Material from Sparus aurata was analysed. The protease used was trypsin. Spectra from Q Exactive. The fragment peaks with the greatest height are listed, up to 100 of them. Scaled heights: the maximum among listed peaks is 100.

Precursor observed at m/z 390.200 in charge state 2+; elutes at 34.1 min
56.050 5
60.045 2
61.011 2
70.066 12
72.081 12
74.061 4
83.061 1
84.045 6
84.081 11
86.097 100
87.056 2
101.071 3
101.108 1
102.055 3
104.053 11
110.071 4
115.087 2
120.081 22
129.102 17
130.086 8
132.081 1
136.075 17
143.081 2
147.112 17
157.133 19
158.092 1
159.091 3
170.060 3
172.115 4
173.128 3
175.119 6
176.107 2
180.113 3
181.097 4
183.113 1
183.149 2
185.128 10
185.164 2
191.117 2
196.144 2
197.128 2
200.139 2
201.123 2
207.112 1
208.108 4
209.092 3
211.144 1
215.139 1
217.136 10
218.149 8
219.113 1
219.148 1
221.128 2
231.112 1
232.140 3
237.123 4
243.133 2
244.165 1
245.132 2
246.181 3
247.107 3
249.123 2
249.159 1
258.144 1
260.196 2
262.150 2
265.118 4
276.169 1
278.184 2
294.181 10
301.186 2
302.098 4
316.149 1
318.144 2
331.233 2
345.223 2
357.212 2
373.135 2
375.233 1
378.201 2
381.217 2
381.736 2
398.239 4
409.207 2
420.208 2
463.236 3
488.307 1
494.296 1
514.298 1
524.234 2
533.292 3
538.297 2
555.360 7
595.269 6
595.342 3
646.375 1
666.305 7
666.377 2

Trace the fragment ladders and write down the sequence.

The 2+ precursor at m/z 390.200 corresponds to a neutral mass of 778.385 Da.

With water plus a proton (19.018) as the starting point, the y ladder from the C-terminus reads:
y1 147.112: +128.094 = K
y2 294.181: +147.069 = F
y3 409.207: +115.026 = D
y4 524.234: +115.027 = D
y5 595.269: +71.035 = A
y6 666.305: +71.036 = A
Beyond the last y ion, up to the whole peptide (MH+): 113.09 = L/I

The spectrum matches LAADDFK, whose calculated mass is 778.386 Da. The masses do not tell L from I, so that choice is not read from the ladders.

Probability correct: 0.99
Assigned peaks: 84.081 is K-NH3 immonium, 86.097 is L/I immonium, 101.108 is K immonium, 115.087 is internal AA-CO, 120.081 is F immonium, 129.102 is y1-H2O, 130.086 is y1-NH3, 143.081 is internal AA, 147.112 is y1, 157.133 is a2, 185.128 is b2, 276.169 is y2-H2O, 294.181 is y2, 302.098 is internal ADD, 373.135 is internal AADD, 409.207 is y3, 524.234 is y4, 595.269 is y5, 666.305 is y6
Likely also present: LATYLAK (2+), giving 218.149 is y2, 331.233 is y3, 494.296 is y4, 595.342 is y5, 666.377 is y6